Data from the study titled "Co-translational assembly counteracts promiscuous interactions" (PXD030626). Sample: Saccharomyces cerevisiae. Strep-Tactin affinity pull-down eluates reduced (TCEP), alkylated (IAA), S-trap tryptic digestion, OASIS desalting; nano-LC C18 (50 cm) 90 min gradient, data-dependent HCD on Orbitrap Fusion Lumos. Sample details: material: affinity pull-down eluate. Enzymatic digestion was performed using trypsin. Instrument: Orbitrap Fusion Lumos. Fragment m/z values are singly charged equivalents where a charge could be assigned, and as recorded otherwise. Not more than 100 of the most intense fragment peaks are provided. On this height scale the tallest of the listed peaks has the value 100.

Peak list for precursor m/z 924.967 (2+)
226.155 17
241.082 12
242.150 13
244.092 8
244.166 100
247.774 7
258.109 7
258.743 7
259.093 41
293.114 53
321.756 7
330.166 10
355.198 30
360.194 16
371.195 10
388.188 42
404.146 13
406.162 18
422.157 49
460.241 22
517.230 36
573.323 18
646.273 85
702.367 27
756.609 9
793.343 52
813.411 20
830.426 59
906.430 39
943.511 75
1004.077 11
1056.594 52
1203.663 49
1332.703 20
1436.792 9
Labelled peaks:
244.166	y2 +PK
460.241	y4 +SE
573.323	y5 +I
702.367	y6 +E
830.426	y7 +Q
943.511	y8 +L
1056.594	y9 +L
1203.663	y10 +F
1332.703	y11 +E
388.188	b3 +(-17.03)-QLY
517.230	b4 +E
646.273	b5 +E
793.343	b6 +F
906.430	b7 +L
226.155	y2-H2O
355.198	y3-H2O
360.194	a3
241.082	internal EE-H2O
242.150	internal LQ
258.109	internal QE
259.093	internal EE
293.114	internal YE
330.166	internal EIS
371.195	internal LQE
404.146	internal YEE-H2O
406.162	internal EEF
422.157	internal YEE
Proposed sequence: (-17.03)-QLYEEFLLQEISEPK
Estimated confidence: near certain, 99%
Competing matches: none close
PTMs: cyclisation to pyroglutamate on the N-terminus | Monoisotopic mass: 1847.9193 Da | Backbone bonds with an ion: 10 of 14 | Protein match: Probable mannosyltransferase KTR4 (KTR4, P38131) | Neutral mass: 1847.919 Da